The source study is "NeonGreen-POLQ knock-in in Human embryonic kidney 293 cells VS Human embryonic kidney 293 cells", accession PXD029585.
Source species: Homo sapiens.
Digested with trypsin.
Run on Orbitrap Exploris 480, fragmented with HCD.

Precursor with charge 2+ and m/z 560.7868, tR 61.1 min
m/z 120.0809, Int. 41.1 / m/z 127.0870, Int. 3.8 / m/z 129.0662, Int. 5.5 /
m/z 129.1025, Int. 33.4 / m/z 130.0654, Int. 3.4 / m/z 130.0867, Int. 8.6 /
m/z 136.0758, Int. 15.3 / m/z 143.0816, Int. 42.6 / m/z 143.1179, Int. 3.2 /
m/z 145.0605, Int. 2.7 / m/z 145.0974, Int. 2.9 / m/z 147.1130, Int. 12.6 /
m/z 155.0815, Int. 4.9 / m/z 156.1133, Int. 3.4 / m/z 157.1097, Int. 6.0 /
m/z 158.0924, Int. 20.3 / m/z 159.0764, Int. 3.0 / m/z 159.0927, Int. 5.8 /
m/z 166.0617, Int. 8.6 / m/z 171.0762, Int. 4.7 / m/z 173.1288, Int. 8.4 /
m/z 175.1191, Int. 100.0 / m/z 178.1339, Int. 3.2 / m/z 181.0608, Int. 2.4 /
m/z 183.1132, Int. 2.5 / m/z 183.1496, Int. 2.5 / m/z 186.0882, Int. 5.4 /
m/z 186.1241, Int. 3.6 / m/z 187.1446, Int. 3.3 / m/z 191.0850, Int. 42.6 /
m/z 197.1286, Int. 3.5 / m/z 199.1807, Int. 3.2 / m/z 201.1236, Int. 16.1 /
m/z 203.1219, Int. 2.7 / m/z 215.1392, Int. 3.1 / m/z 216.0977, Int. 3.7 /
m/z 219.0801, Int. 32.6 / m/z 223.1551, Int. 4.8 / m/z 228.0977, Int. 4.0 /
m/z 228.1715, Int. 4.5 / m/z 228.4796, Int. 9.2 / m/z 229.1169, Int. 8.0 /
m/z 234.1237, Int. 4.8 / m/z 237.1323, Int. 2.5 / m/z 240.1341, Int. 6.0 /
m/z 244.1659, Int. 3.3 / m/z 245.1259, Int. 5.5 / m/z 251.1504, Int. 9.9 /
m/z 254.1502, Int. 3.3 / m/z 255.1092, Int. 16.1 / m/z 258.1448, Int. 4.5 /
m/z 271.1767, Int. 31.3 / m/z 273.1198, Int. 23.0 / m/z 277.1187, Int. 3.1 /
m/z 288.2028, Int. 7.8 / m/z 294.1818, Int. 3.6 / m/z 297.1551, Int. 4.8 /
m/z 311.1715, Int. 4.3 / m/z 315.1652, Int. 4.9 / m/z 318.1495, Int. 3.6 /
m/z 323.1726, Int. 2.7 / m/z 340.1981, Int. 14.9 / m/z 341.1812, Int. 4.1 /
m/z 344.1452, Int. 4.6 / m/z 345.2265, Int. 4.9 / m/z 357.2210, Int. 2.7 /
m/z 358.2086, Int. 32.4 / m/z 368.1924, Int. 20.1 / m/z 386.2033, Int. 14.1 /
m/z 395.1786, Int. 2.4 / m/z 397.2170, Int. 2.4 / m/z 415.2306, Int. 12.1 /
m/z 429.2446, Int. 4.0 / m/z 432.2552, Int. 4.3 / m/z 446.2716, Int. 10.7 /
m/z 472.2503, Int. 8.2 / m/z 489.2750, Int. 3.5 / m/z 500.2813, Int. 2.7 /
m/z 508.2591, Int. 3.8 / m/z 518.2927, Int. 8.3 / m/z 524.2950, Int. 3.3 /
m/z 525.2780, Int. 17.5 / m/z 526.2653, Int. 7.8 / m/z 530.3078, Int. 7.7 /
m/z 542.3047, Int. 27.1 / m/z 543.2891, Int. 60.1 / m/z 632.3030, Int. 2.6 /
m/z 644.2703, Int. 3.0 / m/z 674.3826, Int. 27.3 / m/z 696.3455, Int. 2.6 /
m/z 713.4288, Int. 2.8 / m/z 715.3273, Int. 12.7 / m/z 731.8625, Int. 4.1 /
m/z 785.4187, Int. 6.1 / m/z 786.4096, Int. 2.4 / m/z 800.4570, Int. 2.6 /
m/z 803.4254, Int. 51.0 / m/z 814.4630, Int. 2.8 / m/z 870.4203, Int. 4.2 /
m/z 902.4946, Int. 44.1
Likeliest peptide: SMVEDITGLR, 0.99
Modifications: none | Molecular formula: C46H81N13O17S | Cleavages seen: 7 of 9 | From protein: Desmoplakin (DSP, P15924) | Residues: 2792-2801 | Neutral mass: 1119.559 Da | Residues whose order the peaks leave open: S1-M2, D5-I6
Fragment ions: 175.1191: y1, 803.4254: y7, 902.4946: y8, 191.0850: a2, 219.0801: b2, 271.1767: y2-NH3, 674.3826: y6, 158.0924: y1-NH3, 446.2716: y4, 288.2028: y2, 785.4187: y7-H2O, 157.1097: y1-H2O, 345.2265: y3, 344.1452: internal-VED, 429.2446: y4-NH3, 318.1495: b3